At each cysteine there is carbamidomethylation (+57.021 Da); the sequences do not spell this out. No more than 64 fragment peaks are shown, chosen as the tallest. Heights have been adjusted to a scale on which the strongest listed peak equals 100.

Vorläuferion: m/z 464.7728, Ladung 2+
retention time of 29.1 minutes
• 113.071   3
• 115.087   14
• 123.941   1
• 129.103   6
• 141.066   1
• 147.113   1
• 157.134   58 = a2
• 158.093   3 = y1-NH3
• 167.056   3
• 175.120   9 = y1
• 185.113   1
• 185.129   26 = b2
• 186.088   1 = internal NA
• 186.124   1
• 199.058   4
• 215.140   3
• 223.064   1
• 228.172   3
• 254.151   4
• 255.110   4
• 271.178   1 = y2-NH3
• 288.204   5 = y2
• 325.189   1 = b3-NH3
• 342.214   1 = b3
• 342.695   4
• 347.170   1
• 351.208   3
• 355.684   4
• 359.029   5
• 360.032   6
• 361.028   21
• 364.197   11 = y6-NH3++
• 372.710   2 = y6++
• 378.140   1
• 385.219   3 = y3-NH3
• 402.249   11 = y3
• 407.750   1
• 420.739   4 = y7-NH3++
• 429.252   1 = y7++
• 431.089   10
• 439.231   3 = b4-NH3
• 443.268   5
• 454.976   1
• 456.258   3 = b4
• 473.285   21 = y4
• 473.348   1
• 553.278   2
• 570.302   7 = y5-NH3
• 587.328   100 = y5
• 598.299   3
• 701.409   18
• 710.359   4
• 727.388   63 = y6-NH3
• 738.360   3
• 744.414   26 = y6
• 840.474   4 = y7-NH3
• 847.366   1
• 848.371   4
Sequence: ALR[+0.9840]NANLR (confidence 0.98)
Modifications: citrullination on R3; Formula: C38H69N15O12; Calculated monoisotopic mass: 927.5250 Da; Error: +6.5 ppm; Explained intensity: 71%; Protein's organism: Homo sapiens

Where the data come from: organism=Homo sapiens. The peptides result from digestion with trypsin. Spectra were acquired by HCD fragmentation.